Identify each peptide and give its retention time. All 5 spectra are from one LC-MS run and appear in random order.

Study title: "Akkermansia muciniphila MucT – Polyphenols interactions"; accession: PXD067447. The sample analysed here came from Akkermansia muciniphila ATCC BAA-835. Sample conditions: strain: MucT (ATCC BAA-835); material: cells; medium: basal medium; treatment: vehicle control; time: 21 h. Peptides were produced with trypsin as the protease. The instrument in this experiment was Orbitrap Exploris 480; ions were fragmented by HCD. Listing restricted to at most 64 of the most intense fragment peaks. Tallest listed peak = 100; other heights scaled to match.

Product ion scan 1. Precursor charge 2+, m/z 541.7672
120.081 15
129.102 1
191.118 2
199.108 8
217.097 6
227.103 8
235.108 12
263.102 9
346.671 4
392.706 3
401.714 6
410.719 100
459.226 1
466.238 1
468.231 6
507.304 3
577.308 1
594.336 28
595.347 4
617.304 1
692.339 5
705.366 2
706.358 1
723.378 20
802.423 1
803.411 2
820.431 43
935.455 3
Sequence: FDPESFRGK (confidence 0.99)
Fragment annotation:
m/z 507.304: y4
m/z 594.336: y5
m/z 723.378: y6
m/z 820.431: y7
m/z 410.719: y7(2+)
m/z 935.455: y8
m/z 468.231: y8(2+)
m/z 263.102: b2
m/z 129.102: y1-H2O
m/z 577.308: y5-NH3
m/z 705.366: y6-H2O
m/z 706.358: y6-NH3
m/z 802.423: y7-H2O
m/z 803.411: y7-NH3
m/z 401.714: y7-H2O(2+)
m/z 459.226: y8-H2O(2+)
m/z 235.108: a2
m/z 199.108: internal PE-CO
m/z 227.103: internal PE
m/z 617.304: internal PESFR
m/z 120.081: F immonium
RT (min): 19.2

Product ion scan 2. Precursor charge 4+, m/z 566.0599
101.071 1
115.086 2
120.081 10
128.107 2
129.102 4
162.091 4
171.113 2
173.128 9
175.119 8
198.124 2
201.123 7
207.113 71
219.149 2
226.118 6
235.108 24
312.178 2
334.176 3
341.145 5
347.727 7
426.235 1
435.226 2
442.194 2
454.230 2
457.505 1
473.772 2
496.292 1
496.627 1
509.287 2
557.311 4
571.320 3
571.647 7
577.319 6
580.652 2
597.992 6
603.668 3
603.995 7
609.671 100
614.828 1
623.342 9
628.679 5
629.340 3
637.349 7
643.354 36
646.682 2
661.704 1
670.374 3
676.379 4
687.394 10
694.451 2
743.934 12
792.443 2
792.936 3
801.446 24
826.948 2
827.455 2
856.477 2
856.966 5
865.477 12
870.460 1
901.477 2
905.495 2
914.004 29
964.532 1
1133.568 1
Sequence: SFVTPQDIKDLAHDILRHR (confidence 0.99)
Fragment annotation:
m/z 175.119: y1
m/z 312.178: y2
m/z 694.451: y5
m/z 347.727: y5(2+)
m/z 473.772: y7(2+)
m/z 509.287: y8(2+)
m/z 623.342: y10(2+)
m/z 687.394: y11(2+)
m/z 743.934: y12(2+)
m/z 496.292: y12(3+)
m/z 801.446: y13(2+)
m/z 865.477: y14(2+)
m/z 577.319: y14(3+)
m/z 914.004: y15(2+)
m/z 609.671: y15(3+)
m/z 964.532: y16(2+)
m/z 643.354: y16(3+)
m/z 676.379: y17(3+)
m/z 235.108: b2
m/z 334.176: b3
m/z 435.226: b4
m/z 792.443: y6-NH3
m/z 557.311: y9-NH3(2+)
m/z 614.828: y10-NH3(2+)
m/z 792.936: y13-NH3(2+)
m/z 856.477: y14-H2O(2+)
m/z 856.966: y14-NH3(2+)
m/z 905.495: y15-NH3(2+)
m/z 207.113: a2
m/z 173.128: internal VT-CO
m/z 198.124: internal PQ-CO
m/z 201.123: internal VT
m/z 226.118: internal PQ
m/z 341.145: internal PQD
m/z 426.235: internal VTPQ
m/z 442.194: internal TPQD
m/z 454.230: internal PQDI
m/z 101.071: Q immonium
m/z 120.081: F immonium
m/z 496.627: y12(3+) M+1
RT (min): 38.8

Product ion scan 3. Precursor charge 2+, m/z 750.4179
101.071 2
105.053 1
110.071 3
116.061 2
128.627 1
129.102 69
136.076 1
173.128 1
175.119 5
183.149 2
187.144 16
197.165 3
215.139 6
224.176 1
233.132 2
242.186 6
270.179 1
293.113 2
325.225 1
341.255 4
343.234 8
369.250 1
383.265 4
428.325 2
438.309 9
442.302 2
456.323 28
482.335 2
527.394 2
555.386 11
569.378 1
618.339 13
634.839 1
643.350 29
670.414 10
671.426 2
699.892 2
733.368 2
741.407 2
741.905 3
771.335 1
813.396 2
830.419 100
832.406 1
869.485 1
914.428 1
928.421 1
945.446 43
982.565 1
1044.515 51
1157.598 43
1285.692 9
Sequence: TLKLVDPDCQLVR (confidence 0.99)
Fragment annotation:
m/z 175.119: y1
m/z 618.339: y5
m/z 733.368: y6
m/z 830.419: y7
m/z 945.446: y8
m/z 1044.515: y9
m/z 1157.598: y10
m/z 1285.692: y11
m/z 643.350: y11(2+)
m/z 699.892: y12(2+)
m/z 215.139: b2
m/z 343.234: b3
m/z 456.323: b4
m/z 555.386: b5
m/z 670.414: b6
m/z 813.396: y7-NH3
m/z 928.421: y8-NH3
m/z 634.839: y11-NH3(2+)
m/z 325.225: b3-H2O
m/z 438.309: b4-H2O
m/z 187.144: a2
m/z 428.325: a4
m/z 527.394: a5
m/z 741.407: p-H2O(2+)
m/z 741.905: p-NH3(2+)
m/z 242.186: internal LK
m/z 341.255: internal KLV
m/z 101.071: Q immonium
RT (min): 28.2

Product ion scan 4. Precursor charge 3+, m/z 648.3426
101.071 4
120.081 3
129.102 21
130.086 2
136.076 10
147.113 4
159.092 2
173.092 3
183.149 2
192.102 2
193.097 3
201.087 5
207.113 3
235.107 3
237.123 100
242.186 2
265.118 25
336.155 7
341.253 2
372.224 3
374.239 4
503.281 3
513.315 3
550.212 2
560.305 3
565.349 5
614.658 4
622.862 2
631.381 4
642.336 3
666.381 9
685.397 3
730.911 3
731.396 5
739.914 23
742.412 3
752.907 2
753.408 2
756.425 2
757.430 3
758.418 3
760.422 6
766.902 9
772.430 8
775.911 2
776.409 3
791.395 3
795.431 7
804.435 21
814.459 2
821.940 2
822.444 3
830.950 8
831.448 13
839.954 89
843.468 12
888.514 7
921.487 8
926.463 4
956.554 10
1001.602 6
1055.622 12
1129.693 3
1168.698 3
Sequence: TYAEFSDKLKEKENLK (confidence 0.99)
Fragment annotation:
m/z 147.113: y1
m/z 374.239: y3
m/z 503.281: y4
m/z 631.381: y5
m/z 760.422: y6
m/z 888.514: y7
m/z 1001.602: y8
m/z 1129.693: y9
m/z 565.349: y9(2+)
m/z 622.862: y10(2+)
m/z 666.381: y11(2+)
m/z 739.914: y12(2+)
m/z 804.435: y13(2+)
m/z 839.954: y14(2+)
m/z 560.305: y14(3+)
m/z 921.487: y15(2+)
m/z 614.658: y15(3+)
m/z 265.118: b2
m/z 336.155: b3
m/z 129.102: y1-H2O
m/z 130.086: y1-NH3
m/z 742.412: y6-H2O
m/z 730.911: y12-H2O(2+)
m/z 731.396: y12-NH3(2+)
m/z 795.431: y13-H2O(2+)
m/z 830.950: y14-H2O(2+)
m/z 237.123: a2
m/z 642.336: p-H2O(3+)
m/z 173.092: internal AE-CO
m/z 201.087: internal AE
m/z 207.113: internal YA-CO
m/z 235.107: internal YA
m/z 120.081: F immonium
m/z 136.076: Y immonium
m/z 831.448: y14-H2O(2+) M+1
Looks chimeric with: KIVIASTAPQIR, 2+, precursor 648.90. Ions: b2 242.186, b3 341.253, y4 513.315, y6 685.397, y7 772.430, y8 843.468, y9 956.554, y10 1055.622, y11 1168.698
RT (min): 19.1

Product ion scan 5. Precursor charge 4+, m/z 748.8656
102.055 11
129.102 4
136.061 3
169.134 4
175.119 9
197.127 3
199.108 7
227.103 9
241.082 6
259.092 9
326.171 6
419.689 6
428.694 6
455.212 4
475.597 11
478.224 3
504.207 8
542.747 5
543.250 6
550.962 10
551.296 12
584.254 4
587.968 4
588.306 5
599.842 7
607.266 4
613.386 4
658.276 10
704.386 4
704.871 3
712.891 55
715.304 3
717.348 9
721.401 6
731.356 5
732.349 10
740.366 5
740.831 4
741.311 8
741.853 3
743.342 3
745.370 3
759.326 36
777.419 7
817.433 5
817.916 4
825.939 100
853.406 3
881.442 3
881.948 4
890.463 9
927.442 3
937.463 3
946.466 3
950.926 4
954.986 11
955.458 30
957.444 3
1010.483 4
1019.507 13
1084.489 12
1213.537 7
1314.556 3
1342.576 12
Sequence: RQEEDTPVEEEPEPEGRFPQPVKNR (confidence 0.99)
Fragment annotation:
m/z 175.119: y1
m/z 613.386: y5
m/z 599.842: y10(2+)
m/z 712.891: y12(2+)
m/z 475.597: y12(3+)
m/z 777.419: y13(2+)
m/z 825.939: y14(2+)
m/z 550.962: y14(3+)
m/z 890.463: y15(2+)
m/z 954.986: y16(2+)
m/z 1019.507: y17(2+)
m/z 745.370: y19(3+)
m/z 543.250: b4
m/z 658.276: b5
m/z 759.326: b6
m/z 428.694: b7(2+)
m/z 955.458: b8
m/z 478.224: b8(2+)
m/z 1084.489: b9
m/z 542.747: b9(2+)
m/z 1213.537: b10
m/z 607.266: b10(2+)
m/z 1342.576: b11
m/z 704.386: y12-NH3(2+)
m/z 817.433: y14-NH3(2+)
m/z 881.442: y15-H2O(2+)
m/z 881.948: y15-NH3(2+)
m/z 946.466: y16-NH3(2+)
m/z 1010.483: y17-H2O(2+)
m/z 741.311: b6-H2O
m/z 419.689: b7-H2O(2+)
m/z 169.134: internal PV-CO
m/z 197.127: internal PV
m/z 199.108: internal TP
m/z 227.103: internal EP
m/z 241.082: internal EE-H2O
m/z 259.092: internal EE
m/z 326.171: internal PVE
m/z 455.212: internal PVEE
m/z 584.254: internal PVEEE
m/z 102.055: E immonium
m/z 551.296: y14(3+) M+1
RT (min): 17.8